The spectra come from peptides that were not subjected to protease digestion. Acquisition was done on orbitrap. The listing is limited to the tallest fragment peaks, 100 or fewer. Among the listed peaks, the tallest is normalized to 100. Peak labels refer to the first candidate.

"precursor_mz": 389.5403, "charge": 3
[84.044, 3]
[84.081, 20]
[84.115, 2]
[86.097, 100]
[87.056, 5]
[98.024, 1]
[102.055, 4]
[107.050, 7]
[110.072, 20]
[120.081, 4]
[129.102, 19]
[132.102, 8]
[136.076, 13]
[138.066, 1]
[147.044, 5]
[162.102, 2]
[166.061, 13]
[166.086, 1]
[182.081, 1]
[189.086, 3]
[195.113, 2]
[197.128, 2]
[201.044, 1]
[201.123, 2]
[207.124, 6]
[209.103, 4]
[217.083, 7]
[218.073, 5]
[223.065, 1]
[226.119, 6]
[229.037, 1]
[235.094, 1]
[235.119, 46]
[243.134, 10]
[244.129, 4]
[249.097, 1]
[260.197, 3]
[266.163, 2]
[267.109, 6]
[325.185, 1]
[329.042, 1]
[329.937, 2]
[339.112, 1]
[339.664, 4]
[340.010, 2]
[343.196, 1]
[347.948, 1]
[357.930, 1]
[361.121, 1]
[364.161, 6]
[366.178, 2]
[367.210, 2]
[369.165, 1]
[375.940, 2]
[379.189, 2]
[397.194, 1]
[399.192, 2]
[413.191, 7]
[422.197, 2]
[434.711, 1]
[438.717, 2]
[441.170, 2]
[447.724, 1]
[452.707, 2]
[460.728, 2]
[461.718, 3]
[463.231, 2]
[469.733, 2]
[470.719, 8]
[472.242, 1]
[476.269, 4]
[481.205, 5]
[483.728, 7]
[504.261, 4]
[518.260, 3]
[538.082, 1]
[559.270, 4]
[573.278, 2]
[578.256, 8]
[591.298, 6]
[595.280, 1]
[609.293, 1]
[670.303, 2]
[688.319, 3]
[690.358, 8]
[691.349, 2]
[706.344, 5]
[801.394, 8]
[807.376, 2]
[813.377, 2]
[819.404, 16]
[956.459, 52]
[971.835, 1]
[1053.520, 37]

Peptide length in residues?
10 residues in total.

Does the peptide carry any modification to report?
No, nothing to report.

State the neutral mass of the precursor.
Multiplying (m/z − 1.00728) by 3 gives a neutral mass of 1165.599 Da.

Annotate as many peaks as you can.
y1 +L 132.102, y4 +KSE 476.269, y5 +D 591.298, y6 +V 690.358, y7 +E 819.404, y8 +H 956.459, y9 +P 1053.520, b6 691.349, b9++ +KSE 518.260, y2-H2O 243.134, y5-H2O 573.278, y7-H2O 801.394, y8-H2O++ 469.733, internal SE-CO 189.086, internal PH-CO 207.124, internal SE 217.083, internal PH 235.119, internal DK 244.129, internal HE-H2O 249.097, internal HE 267.109, internal VDK 343.196, internal PHE 364.161, internal HEV 366.178, internal PHEV 463.231, internal EVDK 472.242, internal HEVD 481.205, internal PHEVD 578.256, Imm-E-H2O 84.044, Imm-K-NH3 84.081, Imm-L/I 86.097, Imm-E 102.055, Imm-H 110.072

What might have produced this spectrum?
* LPHEVDKSEL	99%

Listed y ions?
y1, y4, y5, y6, y7, y8 and y9.

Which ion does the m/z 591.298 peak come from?
That's y5 at m/z 591.298, in other words the last 5 residues (DKSEL), charge 1+.

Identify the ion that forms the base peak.
At m/z 86.097: Imm-L/I, corresponding to the immonium ion of leucine or isoleucine.